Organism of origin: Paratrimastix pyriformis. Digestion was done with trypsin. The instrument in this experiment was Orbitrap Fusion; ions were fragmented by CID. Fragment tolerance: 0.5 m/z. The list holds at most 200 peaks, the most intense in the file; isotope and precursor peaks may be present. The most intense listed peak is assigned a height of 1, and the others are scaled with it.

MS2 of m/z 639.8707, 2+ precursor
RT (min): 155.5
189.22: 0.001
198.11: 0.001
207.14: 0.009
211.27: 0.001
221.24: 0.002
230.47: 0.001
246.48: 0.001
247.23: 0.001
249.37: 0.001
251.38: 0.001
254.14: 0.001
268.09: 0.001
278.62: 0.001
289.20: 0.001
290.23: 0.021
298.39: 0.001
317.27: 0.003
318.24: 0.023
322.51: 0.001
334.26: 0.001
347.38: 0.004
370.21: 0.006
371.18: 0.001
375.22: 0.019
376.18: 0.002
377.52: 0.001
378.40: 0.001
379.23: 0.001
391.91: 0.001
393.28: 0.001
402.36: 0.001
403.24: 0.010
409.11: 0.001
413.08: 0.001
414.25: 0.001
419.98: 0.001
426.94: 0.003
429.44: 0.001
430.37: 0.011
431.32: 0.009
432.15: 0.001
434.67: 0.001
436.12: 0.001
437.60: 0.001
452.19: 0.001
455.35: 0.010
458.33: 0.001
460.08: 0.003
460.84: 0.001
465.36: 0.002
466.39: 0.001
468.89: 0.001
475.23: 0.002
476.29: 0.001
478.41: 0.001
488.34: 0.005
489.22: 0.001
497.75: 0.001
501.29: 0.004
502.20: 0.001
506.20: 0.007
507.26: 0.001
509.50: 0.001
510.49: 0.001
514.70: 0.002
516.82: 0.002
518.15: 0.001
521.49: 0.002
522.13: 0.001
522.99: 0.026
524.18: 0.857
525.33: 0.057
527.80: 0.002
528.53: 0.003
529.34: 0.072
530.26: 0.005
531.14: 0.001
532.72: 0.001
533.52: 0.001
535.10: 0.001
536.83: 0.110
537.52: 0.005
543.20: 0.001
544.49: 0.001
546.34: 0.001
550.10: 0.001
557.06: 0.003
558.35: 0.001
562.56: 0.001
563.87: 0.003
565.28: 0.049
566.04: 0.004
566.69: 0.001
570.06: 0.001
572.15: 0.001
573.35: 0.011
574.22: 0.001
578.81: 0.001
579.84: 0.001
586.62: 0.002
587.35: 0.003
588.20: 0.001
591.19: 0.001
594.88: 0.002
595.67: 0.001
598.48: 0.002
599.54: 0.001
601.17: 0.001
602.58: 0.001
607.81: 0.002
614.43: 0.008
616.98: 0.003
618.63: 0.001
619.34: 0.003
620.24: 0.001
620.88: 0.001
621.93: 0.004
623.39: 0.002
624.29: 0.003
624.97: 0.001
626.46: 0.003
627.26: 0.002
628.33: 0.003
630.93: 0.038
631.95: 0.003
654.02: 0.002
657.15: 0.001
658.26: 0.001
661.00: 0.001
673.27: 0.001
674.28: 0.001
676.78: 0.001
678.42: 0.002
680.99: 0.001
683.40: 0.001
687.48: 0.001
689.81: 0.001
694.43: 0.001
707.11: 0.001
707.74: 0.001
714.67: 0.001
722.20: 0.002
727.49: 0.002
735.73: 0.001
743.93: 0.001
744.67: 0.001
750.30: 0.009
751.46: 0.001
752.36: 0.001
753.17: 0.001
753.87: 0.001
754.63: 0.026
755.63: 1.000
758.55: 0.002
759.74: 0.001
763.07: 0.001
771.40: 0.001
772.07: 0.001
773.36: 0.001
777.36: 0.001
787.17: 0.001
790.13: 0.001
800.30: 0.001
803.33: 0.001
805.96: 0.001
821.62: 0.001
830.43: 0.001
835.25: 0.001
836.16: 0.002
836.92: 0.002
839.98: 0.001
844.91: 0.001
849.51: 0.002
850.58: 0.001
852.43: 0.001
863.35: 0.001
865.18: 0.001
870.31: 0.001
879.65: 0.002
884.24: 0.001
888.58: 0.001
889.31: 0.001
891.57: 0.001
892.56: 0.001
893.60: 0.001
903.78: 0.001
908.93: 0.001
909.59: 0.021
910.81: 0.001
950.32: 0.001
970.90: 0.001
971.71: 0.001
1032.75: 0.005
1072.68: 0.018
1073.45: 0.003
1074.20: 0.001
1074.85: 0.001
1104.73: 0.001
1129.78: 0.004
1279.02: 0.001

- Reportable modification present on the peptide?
  Yes, list a TMT 6/10/11-plex tag on the N-terminus.

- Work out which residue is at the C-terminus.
  M = methionine.

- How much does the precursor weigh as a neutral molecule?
  Result 1277.727 Da; calc: (m/z − 1.00728) × 2.

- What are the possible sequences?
  (+229.16)-SLVIIPGYGM
Confidence in the match: almost certain

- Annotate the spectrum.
  755.63 b5
524.18 y5
536.83 b8++
529.34 b3
525.33 y5 13C
630.93 precursor-H2O++
909.59 b7
530.26 b3 13C

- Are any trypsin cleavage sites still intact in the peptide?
  No missed sites.

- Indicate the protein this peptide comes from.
  NAD(P) transhydrogenase, mitochondrial (PAPYR_8461, B0F474), residues 343 to 352.

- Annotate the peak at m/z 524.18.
  Ion y5 is the peak at m/z 524.18: the last 5 residues (PGYGM), charge 1+.